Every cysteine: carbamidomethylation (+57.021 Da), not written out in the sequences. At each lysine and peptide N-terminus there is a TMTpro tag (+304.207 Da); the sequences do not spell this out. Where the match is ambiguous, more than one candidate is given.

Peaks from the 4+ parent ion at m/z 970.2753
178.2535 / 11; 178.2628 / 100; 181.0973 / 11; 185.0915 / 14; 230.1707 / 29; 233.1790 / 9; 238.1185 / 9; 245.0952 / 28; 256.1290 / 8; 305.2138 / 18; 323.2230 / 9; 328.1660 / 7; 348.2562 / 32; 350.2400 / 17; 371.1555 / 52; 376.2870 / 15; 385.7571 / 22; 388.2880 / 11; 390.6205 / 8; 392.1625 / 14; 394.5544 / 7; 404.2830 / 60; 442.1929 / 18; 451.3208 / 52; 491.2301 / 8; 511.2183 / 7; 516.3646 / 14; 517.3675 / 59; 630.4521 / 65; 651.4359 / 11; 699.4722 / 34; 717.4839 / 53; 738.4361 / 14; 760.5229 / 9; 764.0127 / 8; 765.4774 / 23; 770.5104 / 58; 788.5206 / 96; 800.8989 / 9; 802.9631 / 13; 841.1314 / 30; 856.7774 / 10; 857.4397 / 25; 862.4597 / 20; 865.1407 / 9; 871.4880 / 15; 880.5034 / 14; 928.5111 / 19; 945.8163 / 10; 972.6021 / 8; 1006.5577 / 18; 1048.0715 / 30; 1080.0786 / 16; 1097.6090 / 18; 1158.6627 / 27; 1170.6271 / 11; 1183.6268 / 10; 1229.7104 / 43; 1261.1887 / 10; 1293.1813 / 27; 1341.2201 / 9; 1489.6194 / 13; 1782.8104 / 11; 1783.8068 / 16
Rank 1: VIISAPSADAPM[Oxidation]FVM[Oxidation]GVNHEKYDNSLK
ID confidence: very high
Error: +3.7 ppm; Bonds covered: 19 of 26; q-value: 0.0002; Neutral mass: 3877.072 Da; Order taken from the database: P6-S7, P11-V14, G16-V17, K21-Y22, S25-L26
Peak labels: 185.09 [int. PS], 238.12 [int. SAP-H2O], 245.10 [int. PM[Oxidation]], 256.13 [int. SAP], 305.21 [tag ion], 371.16 [int. PSAD], 376.29 [a1], 392.16 [int. PM[Oxidation]F], 404.28 [b1], 442.19 [int. PSADA], 451.32 [y1], 491.23 [int. PM[Oxidation]FV], 517.37 [b2], 630.45 [b3], 651.44 [y3], 699.47 [b4-H2O], 717.48 [b4], 738.44 [y7++], 760.52 [a5], 765.48 [y4], 770.51 [b5-H2O], 788.52 [b5], 802.96 [y8++], 871.49 [y9++], 880.50 [y5], 928.51 [y10++], 945.82 [y19+++], 972.60 [b7], 1006.56 [y12++], 1048.07 [y13-CH4SO++], 1080.08 [y13++], 1158.66 [b9], 1229.71 [b10]

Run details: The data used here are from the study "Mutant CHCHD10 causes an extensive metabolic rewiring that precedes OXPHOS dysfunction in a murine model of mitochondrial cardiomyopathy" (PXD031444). The sample originates from Mus musculus. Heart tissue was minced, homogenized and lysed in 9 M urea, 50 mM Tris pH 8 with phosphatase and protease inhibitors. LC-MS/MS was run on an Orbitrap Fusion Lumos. The sample: material: heart. Proteolytic enzyme: trypsin. The instrument in this experiment was Orbitrap Fusion Lumos; ions were fragmented by HCD.